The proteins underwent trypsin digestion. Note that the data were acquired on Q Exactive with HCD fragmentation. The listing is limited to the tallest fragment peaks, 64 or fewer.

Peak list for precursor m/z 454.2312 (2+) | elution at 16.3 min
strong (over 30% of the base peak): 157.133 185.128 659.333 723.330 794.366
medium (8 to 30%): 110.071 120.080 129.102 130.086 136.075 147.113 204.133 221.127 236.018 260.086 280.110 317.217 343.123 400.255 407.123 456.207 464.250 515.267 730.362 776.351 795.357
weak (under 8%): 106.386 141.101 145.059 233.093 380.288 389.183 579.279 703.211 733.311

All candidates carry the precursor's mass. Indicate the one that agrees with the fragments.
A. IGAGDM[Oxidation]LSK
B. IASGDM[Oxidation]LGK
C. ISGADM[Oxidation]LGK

Answer B: IASGDM[Oxidation]LGK. Ion matches (b and y): 2 for A, 8 for B and 6 for C.

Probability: 0.99
Annotation:
129.102  y1-H2O
130.086  y1-NH3
145.059  int(SG)
147.113  y1
157.133  a2
185.128  b2
204.133  y2
260.086  int(SGD)
317.217  y3
400.255  y4-CH4SO
407.123  int(SGDM[Oxidation])
464.250  y4
579.279  y5
659.333  y7-CH4SO
723.330  y7
776.351  y8-H2O
794.366  y8